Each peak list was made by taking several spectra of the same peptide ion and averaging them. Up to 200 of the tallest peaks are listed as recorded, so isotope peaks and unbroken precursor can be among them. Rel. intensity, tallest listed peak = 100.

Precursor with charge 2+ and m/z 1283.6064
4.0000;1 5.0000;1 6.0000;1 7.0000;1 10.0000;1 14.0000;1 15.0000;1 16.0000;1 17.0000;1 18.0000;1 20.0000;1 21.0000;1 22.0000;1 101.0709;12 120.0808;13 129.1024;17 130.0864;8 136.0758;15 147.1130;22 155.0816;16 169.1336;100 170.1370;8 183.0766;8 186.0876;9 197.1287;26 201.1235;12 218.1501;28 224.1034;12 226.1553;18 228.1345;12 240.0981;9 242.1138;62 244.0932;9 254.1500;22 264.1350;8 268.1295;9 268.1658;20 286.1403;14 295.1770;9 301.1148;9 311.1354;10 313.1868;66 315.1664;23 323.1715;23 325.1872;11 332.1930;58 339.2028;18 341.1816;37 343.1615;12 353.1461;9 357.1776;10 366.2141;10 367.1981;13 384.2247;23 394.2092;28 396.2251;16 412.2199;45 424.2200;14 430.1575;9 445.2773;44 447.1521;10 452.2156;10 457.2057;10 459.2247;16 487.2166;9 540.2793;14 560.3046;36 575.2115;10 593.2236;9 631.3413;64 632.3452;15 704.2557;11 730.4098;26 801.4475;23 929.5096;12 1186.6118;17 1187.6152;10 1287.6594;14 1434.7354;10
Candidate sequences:
* SGPVAQYGDQEFTGAEQAVADINAK (confidence 99%)
PTMs: none; Protein match: Leu/Ile/Val-binding protein (livJ, P0AD96); Protein positions: 35-59; Species: Escherichia coli
Peak assignments: 147.1130 [y1] | 218.1501 [y2] | 332.1930 [y3] | 445.2773 [y4] | 560.3046 [y5] | 631.3413 [y6] | 730.4098 [y7] | 801.4475 [y8] | 929.5096 [y9] | 1186.6118 [y12] | 1287.6594 [y13] | 1434.7354 [y14] | 242.1138 [b3] | 341.1816 [b4] | 412.2199 [b5] | 540.2793 [b6] | 129.1024 [y1-H2O] | 130.0864 [y1-NH3] | 201.1235 [y2-NH3] | 315.1664 [y3-NH3] | 224.1034 [b3-H2O] | 323.1715 [b4-H2O] | 394.2092 [b5-H2O] | 313.1868 [a4] | 384.2247 [a5] | 155.0816 [internal-GP] | 169.1336 [internal-PV-CO] | 186.0876 [internal-NA] | 197.1287 [internal-PV] | 228.1345 [internal-IN] | 244.0932 [internal-DQ] | 254.1500 [internal-GPV] | 268.1658 [internal-PVA] | 286.1403 [internal-VAD] | 301.1148 [internal-GDQ] | 325.1872 [internal-GPVA] | 343.1615 [internal-DIN] | 357.1776 [internal-AVAD] | 396.2251 [internal-PVAQ] | 430.1575 [internal-GDQE] | 101.0709 [Imm-Q] | 120.0808 [Imm-F] | 136.0758 [Imm-Y] | 170.1370 [internal-PV-CO M+1] | 632.3452 [y6 M+1] | 1187.6152 [y12 M+1]

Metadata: The sample derives from Escherichia coli. Fragmentation method: HCD.